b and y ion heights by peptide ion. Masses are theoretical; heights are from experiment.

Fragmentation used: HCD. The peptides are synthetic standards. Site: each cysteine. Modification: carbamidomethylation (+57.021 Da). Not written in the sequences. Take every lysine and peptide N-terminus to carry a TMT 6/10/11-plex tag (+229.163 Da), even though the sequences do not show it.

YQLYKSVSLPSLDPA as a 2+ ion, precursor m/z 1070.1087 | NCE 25
187.108 7 [y2]
302.135 2 [y3]
393.234 2 [b1]
521.292 1 [b2]
599.304 25 [y6]
634.376 1 [b3]
670.903 4 [b7++]
712.388 3 [y7]
714.419 6 [b8++]
770.961 20 [b9++]
797.440 2 [b4]
819.487 2 [b10++]
863.003 6 [b11++]
919.545 13 [b12++]
977.059 100 [b13++]
1025.585 2 [b14++]
1154.697 1 [b5]
1340.798 2 [b7]
1427.830 1 [b8]
1540.914 4 [b9]

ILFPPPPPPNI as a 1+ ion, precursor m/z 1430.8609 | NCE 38
246.145 5 [y2]
343.198 24 [y3]
343.254 45 [b1]
440.250 100 [y4]
456.338 55 [b2]
537.303 66 [y5]
603.407 56 [b3]
634.356 49 [y6]
700.460 14 [b4]
731.409 9 [y7]
797.512 1 [b5]
828.461 2 [y8]

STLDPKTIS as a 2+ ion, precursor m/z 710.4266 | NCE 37
317.202 7 [b1]
418.250 7 [b2]
531.334 7 [b3]
550.839 7 [b6++]
601.363 12 [b7++]
646.361 100 [b4]
657.905 9 [b8++]
677.440 2 [y4]
774.492 89 [y5]
889.519 5 [y6]
1002.603 3 [y7]
1103.651 4 [y8]

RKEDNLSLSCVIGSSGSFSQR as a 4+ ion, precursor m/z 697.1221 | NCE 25
390.210 6 [y3]
513.254 6 [y10++]
537.278 6 [y4]
554.640 35 [b10+++]
587.662 53 [b11+++]
624.310 12 [y5]
625.357 29 [b12+++]
644.364 29 [b13+++]
673.375 12 [b14+++]
681.331 35 [y6]
751.441 6 [b9++]
768.363 24 [y7]
831.456 41 [b10++]
855.396 24 [y8]
880.990 100 [b11++]
912.417 94 [y9]
937.532 24 [b12++]
966.043 12 [b13++]
1025.501 24 [y10]

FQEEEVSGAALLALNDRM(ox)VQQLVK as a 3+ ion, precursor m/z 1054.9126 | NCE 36
376.276 100 [y1]
377.239 41 [b1]
475.344 31 [y2]
505.297 35 [b2]
588.428 19 [y3]
623.879 26 [y8++]
634.340 37 [b3]
681.392 9 [y9++]
716.487 17 [y4]
738.414 3 [y10++]
763.382 31 [b4]
830.474 5 [y12++]
844.545 17 [y5]
892.425 62 [b5]
943.614 12 [y6]
979.077 3 [y15++]
991.493 53 [b6]
1014.595 10 [y16++]
1037.044 13 [b17++]
1078.525 19 [b7]
1086.622 9 [y18++]
1090.649 3 [y7]
1135.547 15 [b8]
1136.156 4 [y19++]
1206.584 22 [b9]
1224.125 6 [b20++]
1277.621 31 [b10]
1329.720 8 [y22++]
1344.697 9 [b22++]
1361.777 18 [y9]
1390.705 22 [b11]
1393.750 4 [y23++]
1394.231 14 [b23++]
1503.789 36 [b12]
1574.826 6 [b13]

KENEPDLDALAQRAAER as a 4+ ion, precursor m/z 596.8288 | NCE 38
175.119 59 [y1]
294.218 6 [b1++]
301.672 2 [y5++]
304.162 3 [y2]
358.739 16 [b2++]
365.701 1 [y6++]
375.199 6 [y3]
401.220 3 [y7++]
415.760 19 [b3++]
446.236 16 [y4]
457.762 3 [y8++]
480.282 49 [b4++]
493.281 100 [y9++]
528.808 5 [b5++]
550.794 4 [y10++]
586.322 82 [b6++]
587.428 2 [b1]
607.336 39 [y11++]
642.864 10 [b7++]
647.026 3 [b13+++]
664.849 4 [y12++]
670.706 2 [b14+++]
694.385 3 [b15+++]
700.377 83 [b8++]
713.376 48 [y13++]
730.395 3 [y6]
735.896 32 [b9++]
737.399 24 [b16+++]
777.897 3 [y14++]
792.438 5 [b10++]
801.433 4 [y7]
830.514 3 [b3]
834.919 4 [y15++]
891.986 1 [b12++]
899.440 2 [y16++]
959.556 3 [b4]
985.554 2 [y9]

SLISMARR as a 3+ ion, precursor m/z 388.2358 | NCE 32
166.114 2 [y2++]
175.119 75 [y1]
201.632 3 [y3++]
267.152 6 [y4++]
310.668 13 [y5++]
317.202 31 [b1]
331.220 17 [y2]
423.753 10 [y7++]
430.286 100 [b2]
494.794 17 [b7++]
533.298 8 [y4]
543.370 28 [b3]
620.330 16 [y5]
630.402 22 [b4]
733.414 4 [y6]
761.443 5 [b5]
832.480 5 [b6]

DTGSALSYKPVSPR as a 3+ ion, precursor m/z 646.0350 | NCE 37
175.119 31 [y1]
272.172 28 [y2]
345.197 49 [b1]
359.204 18 [y3]
446.245 14 [b2]
456.795 11 [y6++]
458.272 5 [y4]
503.266 12 [b3]
555.325 84 [y5]
581.843 19 [y8++]
590.298 30 [b4]
638.385 9 [y9++]
661.335 68 [b5]
673.903 6 [y10++]
691.390 100 [b9++]
717.419 7 [y11++]
739.916 7 [b10++]
745.930 14 [y12++]
774.419 29 [b6]
789.451 19 [b11++]
796.454 42 [y13++]
832.967 19 [b12++]
861.452 24 [b7]
881.493 27 [b13++]
912.583 12 [y6]
1024.515 10 [b8]
1075.646 10 [y7]
1162.678 22 [y8]
1275.762 5 [y9]
1346.799 4 [y10]
1490.853 2 [y12]

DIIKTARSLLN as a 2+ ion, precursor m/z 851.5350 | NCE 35
133.061 7 [y1]
246.145 6 [y2]
345.197 100 [b1]
458.281 38 [b2]
515.339 7 [b5++]
550.858 8 [b6++]
566.356 4 [y8++]
571.365 25 [b3]
602.362 5 [y5]
622.898 9 [y9++]
628.908 37 [b7++]
672.424 29 [b8++]
673.399 8 [y6]
679.440 83 [y10++]
728.966 75 [b9++]
774.447 14 [y7]
785.508 74 [b10++]
928.623 12 [b4]
1100.708 5 [b6]
1131.705 13 [y8]
1244.789 10 [y9]
1357.873 11 [y10]
1456.925 7 [b9]

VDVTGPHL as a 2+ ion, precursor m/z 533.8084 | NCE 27
269.161 8 [y2]
329.239 2 [b1]
366.214 9 [y3]
423.235 6 [y4]
444.266 13 [b2]
468.261 100 [b7++]
524.283 4 [y5]
543.334 4 [b3]
623.351 8 [y6]
644.382 8 [b4]
701.403 34 [b5]
738.378 2 [y7]
798.456 8 [b6]

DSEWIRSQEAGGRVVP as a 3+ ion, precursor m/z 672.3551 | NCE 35
116.071 93 [y1]
215.139 16 [y2]
345.197 48 [b1]
432.229 14 [b2]
508.772 54 [b6++]
552.288 14 [b7++]
561.272 73 [b3]
584.352 25 [y6]
616.317 25 [b8++]
655.389 79 [y7]
680.838 59 [b9++]
716.357 36 [b10++]
727.897 57 [y13++]
747.351 84 [b4]
773.378 30 [b12++]
784.431 30 [y8]
835.934 100 [y15++]
860.435 25 [b5]
912.490 16 [y9]
999.522 57 [y10]

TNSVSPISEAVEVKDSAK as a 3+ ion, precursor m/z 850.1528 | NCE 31
331.218 19 [b1]
376.276 100 [y1]
445.261 8 [b2]
447.313 11 [y2]
503.818 12 [y5++]
532.293 16 [b3]
534.345 64 [y3]
553.353 32 [y6++]
617.874 14 [y7++]
631.361 37 [b4]
649.372 23 [y4]
667.408 11 [y8++]
702.927 18 [y9++]
718.393 44 [b5]
767.448 10 [y10++]
810.964 8 [y11++]
815.446 11 [b6]
916.032 37 [y13++]
928.530 12 [b7]
950.543 25 [b14++]
959.549 52 [y14++]
1006.630 19 [y5]
1008.057 69 [b15++]
1009.083 32 [y15++]
1051.573 7 [b16++]
1052.599 16 [y16++]
1087.091 29 [b17++]
1105.698 12 [y6]
1109.620 21 [y17++]
1144.605 14 [b9]
1215.642 10 [b10]
1234.741 15 [y7]
1314.710 8 [b11]
1443.753 10 [b12]
1542.821 15 [b13]